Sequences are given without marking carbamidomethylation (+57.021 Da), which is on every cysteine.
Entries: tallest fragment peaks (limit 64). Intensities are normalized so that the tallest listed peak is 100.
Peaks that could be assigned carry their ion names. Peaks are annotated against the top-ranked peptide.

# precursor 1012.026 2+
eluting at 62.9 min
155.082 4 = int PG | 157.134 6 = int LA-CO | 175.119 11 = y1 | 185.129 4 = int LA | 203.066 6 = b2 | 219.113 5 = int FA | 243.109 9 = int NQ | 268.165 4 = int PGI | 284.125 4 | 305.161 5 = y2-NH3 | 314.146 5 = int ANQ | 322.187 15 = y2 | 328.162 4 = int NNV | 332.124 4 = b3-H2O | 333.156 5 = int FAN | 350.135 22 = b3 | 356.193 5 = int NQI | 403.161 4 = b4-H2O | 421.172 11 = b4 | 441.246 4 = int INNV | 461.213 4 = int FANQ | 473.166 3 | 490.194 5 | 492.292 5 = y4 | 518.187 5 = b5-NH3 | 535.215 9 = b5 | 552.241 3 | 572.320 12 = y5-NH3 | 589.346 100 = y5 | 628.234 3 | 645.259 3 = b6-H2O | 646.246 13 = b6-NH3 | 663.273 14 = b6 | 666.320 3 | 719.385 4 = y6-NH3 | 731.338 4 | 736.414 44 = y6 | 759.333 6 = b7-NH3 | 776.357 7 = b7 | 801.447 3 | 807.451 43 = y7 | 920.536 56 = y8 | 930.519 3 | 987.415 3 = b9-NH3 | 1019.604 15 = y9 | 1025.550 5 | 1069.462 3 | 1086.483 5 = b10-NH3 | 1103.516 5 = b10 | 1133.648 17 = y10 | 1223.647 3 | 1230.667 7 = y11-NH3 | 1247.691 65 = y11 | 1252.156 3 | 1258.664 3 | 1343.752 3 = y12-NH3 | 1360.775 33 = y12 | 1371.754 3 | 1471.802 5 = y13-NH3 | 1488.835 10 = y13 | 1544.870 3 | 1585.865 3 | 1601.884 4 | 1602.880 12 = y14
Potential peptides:
1. SDFANQINNVLAFPGIFR: 0.99
Calculated monoisotopic mass: 2022.0323 Da | Share of listed intensity explained: 91% | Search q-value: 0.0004 | Species: Thermoclostridium stercorarium

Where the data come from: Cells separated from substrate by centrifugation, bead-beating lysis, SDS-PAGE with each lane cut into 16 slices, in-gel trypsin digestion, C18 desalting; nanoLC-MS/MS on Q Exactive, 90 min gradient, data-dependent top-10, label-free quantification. The sample was digested using trypsin. Fragmentation: HCD; instrument: Q Exactive.